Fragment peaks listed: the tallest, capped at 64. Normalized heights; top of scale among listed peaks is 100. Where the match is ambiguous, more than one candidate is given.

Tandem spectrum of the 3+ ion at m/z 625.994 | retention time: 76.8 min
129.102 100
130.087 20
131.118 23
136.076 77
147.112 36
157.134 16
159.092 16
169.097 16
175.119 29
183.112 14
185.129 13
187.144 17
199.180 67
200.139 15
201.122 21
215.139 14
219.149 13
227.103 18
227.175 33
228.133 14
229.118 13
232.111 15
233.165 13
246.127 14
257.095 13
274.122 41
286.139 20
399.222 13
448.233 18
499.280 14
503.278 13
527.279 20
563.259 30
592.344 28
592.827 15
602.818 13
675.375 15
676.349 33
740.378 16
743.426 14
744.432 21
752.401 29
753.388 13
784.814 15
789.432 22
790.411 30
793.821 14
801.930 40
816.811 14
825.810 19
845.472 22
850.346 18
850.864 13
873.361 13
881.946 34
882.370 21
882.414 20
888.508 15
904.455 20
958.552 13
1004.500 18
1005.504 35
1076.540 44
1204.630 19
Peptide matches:
1. IC(+57.02)VGELKATDLIDC(+57.02)IR (99%)
Intensity explained: 31% | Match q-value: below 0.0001 | Taxon: Nasonia vitripennis
Marked peaks: 1076.540 is y(9), 274.122 is b(2), 801.930 is y(14)^2, 1005.504 is y(8), 881.946 is y(15)^2, 676.349 is y(5), 563.259 is y(4), 175.119 is y(1), 752.401 is y(13)^2, 789.432 is y(6), 286.139 is internal VGE, 904.455 is y(7), 1204.630 is y(10), 448.233 is y(3), 246.127 is a(2), 602.818 is y(10)^2, 399.222 is internal VGEL

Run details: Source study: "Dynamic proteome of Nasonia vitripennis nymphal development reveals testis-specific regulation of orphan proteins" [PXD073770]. The sample comes from Nasonia vitripennis. Proteomic profiling of heads, legs and testes of Nasonia vitripennis males across four successive pupal stages (white, red-eyed white, bicolor, black nymph), with a focus on testis differentiation. Each tissue and stage was sampled as three independent pools of 64 wasps. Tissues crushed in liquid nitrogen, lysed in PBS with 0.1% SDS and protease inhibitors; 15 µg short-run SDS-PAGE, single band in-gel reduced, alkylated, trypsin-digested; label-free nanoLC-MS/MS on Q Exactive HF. enzyme=trypsin. The mass spectrometer used for acquisition was Q Exactive HF.